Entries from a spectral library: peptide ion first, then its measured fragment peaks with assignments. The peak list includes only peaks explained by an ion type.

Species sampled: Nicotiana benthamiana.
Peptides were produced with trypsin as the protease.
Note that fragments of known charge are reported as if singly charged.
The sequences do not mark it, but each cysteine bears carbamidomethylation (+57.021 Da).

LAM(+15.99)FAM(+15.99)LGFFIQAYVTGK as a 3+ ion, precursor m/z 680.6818
101.071 10 Imm-Q
120.081 100 Imm-F
129.102 7 y1-H2O
136.076 11 Imm-Y
147.113 10 y1
185.128 4 b2
204.134 7 y2
287.175 5 y3-H2O
305.182 18 y3
404.250 10 y4
550.268 6 b5
567.314 10 y5
638.347 28 y6
697.304 22 b6
748.398 9 y7-H2O
749.382 12 y7-NH3
766.410 31 y7
803.413 7 b8-CH4SO
810.388 4 b7
867.410 26 b8
879.493 23 y8
950.481 5 b9-CH4SO
1014.478 10 b9
1026.561 12 y9
1161.548 5 b10
1173.628 5 y10
P(correct): 99%

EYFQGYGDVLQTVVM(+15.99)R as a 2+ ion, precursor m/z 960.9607
101.071 9 Imm-Q
120.081 57 Imm-F
136.076 11 Imm-Y
175.119 13 y1
186.087 5 int. QG
265.118 30 a2
275.102 8 b2-H2O
276.134 37 int. FQ
293.113 44 b2
322.154 16 y2
333.155 10 int. FQG
349.150 4 int. QGY
357.224 7 y3-CH4SO
421.222 27 y3
422.170 15 b3-H2O
439.197 9 int. YFQ
440.180 11 b3
520.291 14 y4
550.229 9 b4-H2O
557.341 8 y5-CH4SO
568.240 4 b4
607.249 25 b5-H2O
621.338 32 y5
625.262 9 b5
685.398 13 y6-CH4SO
749.396 37 y6
760.329 5 a6
770.310 6 b6-H2O
788.319 5 b6
798.483 19 y7-CH4SO
862.481 49 y7
897.551 11 y8-CH4SO
1012.578 9 y9-CH4SO
1059.436 4 b9
1069.599 46 y10-CH4SO
1076.577 20 y9
1133.598 95 y10
1232.663 20 y11-CH4SO
1289.684 50 y12-CH4SO
1296.661 36 y11
1335.676 4 y12-H2O
1353.682 100 y12
1417.744 11 y13-CH4SO
1463.731 19 y13-H2O
1464.714 11 y13-NH3
1481.740 28 y13
1564.810 4 y14-CH4SO
1628.806 12 y14
P(correct): 99%

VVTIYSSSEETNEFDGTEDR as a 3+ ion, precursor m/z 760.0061
102.055 26 Imm-E
120.081 30 Imm-F
136.076 13 Imm-Y
171.149 55 a2
175.119 20 y1
187.144 21 int. TI-CO
199.144 38 b2
201.123 7 int. VT
215.139 21 int. TI
216.097 9 int. TN
244.093 7 int. NE
259.092 23 int. EE
282.181 28 b3-H2O
290.146 14 y2
300.192 32 b3
395.265 18 b4-H2O
413.276 10 b4
419.189 8 y3
520.234 9 y4
577.257 79 y5
692.283 92 y6
821.338 6 y7-H2O
839.352 100 y7
968.395 35 y8
1065.408 9 y9-NH3
1082.436 35 y9
1095.515 6 b10
1166.456 6 y10-NH3
1183.485 19 y10
1312.526 10 y11
1847.707 9 y16-H2O
P(correct): 99%

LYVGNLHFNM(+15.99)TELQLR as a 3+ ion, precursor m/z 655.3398
110.071 6 Imm-H
120.081 2 Imm-F
136.076 49 Imm-Y
175.119 4 y1
200.139 1 int. NL-CO
228.134 1 int. NL
235.144 4 int. YV-CO
242.149 1 int. LQ
249.160 59 a2
251.150 2 int. LH
263.139 1 int. YV
271.140 5 int. VGN
277.155 27 b2
285.134 1 int. HF
288.203 2 y2
416.260 2 y3
422.215 4 int. GNLH
529.344 6 y4
658.388 3 y5
759.435 4 y6
785.895 1 y13-H2O^2+
835.428 3 y14-H2O^2+
906.470 2 y7
917.456 2 y15-NH3^2+
956.515 7 y8-CH4SO
1020.513 10 y8
1103.583 12 y9-CH4SO
1167.579 16 y9
1240.642 14 y10-CH4SO
1304.640 26 y10
1353.733 1 y11-CH4SO
1417.721 6 y11
1467.770 1 y12-CH4SO
1524.790 16 y13-CH4SO
1571.766 7 y13-NH3
1588.788 46 y13
1623.858 44 y14-CH4SO
1670.832 11 y14-NH3
1687.856 100 y14
1786.920 11 y15-CH4SO
1850.920 24 y15
P(correct): 99%